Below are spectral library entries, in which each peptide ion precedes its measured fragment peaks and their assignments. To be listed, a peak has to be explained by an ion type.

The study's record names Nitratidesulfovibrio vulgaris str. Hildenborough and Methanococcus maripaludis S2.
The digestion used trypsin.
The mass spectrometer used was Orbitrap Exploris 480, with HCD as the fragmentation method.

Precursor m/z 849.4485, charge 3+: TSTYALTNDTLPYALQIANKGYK
<pre>
129.102 301 <y1-H2O>;
136.076 223 <imm Y>;
147.113 109 <y1>;
161.093 97 <a2>;
171.077 95 <b2-H2O>;
185.130 84 <int AL>;
189.088 124 <b2>;
235.109 102 <int YA>;
237.125 178 <int TY-CO>;
265.119 116 <int TY>;
272.126 294 <b3-H2O>;
331.126 128 <int TND>;
336.157 149 <int TYA>;
367.198 92 <y3>;
432.173 116 <int TNDT>;
435.190 97 <b4-H2O>;
506.226 115 <b5-H2O>;
609.334 143 <y5>;
680.375 191 <y6>;
683.383 368 <y12^2+>;
739.928 89 <y13^2+>;
790.448 108 <y14^2+>;
793.461 145 <y7>;
904.986 126 <y16^2+>;
921.519 166 <y8>;
955.509 321 <y17^2+>;
1012.055 225 <y18^2+>;
1034.604 148 <y9>;
1047.572 256 <y19^2+>;
1129.108 82 <y20^2+>;
1129.601 133 <y20^2+ isotope>;
1348.729 80 <y12-NH3>;
1365.759 999 <y12>
</pre>
Conf.: almost certain

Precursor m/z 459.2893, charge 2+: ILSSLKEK
<pre>
129.103 266 <y1-H2O>;
130.087 51 <y1-NH3>;
147.113 105 <y1>;
199.181 481 <a2>;
227.177 134 <b2>;
346.205 46 <y6^2+>;
402.747 67 <y7^2+>;
404.254 87 <y3>;
416.254 37 <int SSLK>;
517.336 34 <y4>;
604.368 86 <y5>;
673.392 38 <y6-H2O>;
691.401 999 <y6>;
804.487 336 <y7>
</pre>
Conf.: almost certain